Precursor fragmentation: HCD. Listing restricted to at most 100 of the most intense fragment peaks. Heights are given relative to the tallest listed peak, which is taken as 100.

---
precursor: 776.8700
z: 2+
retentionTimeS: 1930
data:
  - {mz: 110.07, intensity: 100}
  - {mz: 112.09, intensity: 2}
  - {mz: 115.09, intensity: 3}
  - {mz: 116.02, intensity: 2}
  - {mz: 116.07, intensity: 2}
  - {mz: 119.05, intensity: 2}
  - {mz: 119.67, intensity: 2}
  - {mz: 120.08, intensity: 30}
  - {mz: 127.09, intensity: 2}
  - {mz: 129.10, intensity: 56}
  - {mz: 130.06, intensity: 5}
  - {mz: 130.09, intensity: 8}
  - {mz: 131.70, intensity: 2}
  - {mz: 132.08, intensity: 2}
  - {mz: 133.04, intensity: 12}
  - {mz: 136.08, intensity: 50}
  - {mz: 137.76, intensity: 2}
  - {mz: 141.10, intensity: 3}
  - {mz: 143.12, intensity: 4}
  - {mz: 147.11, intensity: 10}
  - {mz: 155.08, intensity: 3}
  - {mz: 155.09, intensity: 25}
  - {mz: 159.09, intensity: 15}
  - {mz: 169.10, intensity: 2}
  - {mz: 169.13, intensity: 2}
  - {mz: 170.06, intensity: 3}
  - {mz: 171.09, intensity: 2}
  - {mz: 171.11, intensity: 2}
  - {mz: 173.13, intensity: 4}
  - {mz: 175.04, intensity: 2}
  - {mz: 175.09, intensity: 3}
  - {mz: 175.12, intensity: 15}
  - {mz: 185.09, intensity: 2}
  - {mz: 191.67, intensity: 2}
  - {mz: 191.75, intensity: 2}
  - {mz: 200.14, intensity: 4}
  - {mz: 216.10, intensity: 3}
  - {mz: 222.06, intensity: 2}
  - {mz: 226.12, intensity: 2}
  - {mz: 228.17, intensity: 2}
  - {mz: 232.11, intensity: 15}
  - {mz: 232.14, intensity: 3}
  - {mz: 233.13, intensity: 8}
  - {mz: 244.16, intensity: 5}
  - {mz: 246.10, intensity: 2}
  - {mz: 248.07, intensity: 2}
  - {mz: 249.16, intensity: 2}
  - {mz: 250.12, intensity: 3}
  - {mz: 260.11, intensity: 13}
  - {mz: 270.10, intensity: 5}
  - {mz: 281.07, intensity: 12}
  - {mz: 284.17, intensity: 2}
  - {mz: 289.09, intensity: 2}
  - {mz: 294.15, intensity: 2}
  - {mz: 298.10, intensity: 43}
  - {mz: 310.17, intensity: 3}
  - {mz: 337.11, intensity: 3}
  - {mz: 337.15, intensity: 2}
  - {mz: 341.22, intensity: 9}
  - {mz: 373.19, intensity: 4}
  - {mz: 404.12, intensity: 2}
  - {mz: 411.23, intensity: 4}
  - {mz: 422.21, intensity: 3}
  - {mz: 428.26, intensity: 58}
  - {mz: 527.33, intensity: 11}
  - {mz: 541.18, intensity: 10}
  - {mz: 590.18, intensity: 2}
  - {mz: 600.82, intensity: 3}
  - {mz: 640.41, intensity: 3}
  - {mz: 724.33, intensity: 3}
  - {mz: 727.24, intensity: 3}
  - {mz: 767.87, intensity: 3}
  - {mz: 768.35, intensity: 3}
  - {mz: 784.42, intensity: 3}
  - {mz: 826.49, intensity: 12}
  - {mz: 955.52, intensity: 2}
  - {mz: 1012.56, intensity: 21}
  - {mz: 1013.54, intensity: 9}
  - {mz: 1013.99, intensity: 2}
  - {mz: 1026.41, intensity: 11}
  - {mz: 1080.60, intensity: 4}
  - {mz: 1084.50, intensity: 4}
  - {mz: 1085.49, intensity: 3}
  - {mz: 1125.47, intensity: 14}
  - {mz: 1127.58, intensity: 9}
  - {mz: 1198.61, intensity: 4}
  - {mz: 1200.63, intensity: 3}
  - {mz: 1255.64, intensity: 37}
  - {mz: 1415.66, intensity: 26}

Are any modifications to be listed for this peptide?
Modified: yes (carbamidomethylation on C2).

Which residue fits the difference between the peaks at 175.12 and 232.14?
Subtraction gives 57.02, which matches the residue mass of glycine (G) (57.02).

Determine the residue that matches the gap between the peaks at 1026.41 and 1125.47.
Peak-to-peak difference 99.06; matches valine (V), residue mass 99.07.

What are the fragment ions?
175.12 y1, 232.14 y2, 428.26 y4, 527.33 y5, 640.41 y6, 826.49 y7, 955.52 y8, 1012.56 y9, 1127.58 y10, 1198.61 y11, 1255.64 y12, 1415.66 y13, 298.10 b2, 541.18 b5, 727.24 b7, 1026.41 b9, 1125.47 b10, 411.23 y4-NH3, 337.11 b3-H2O, 270.10 a2, 767.87 p-H2O(2+), 768.35 p-NH3(2+), 289.09 internal C[Carbamidomethyl]GA, 404.12 internal C[Carbamidomethyl]GAD, 110.07 imm. H, 112.09 imm. R-NH3, 133.04 imm. C(cam), 159.09 imm. W

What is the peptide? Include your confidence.
HC[Carbamidomethyl]GADGEWLVPVGR
Confidence in the match: near certain
Other possibilities: -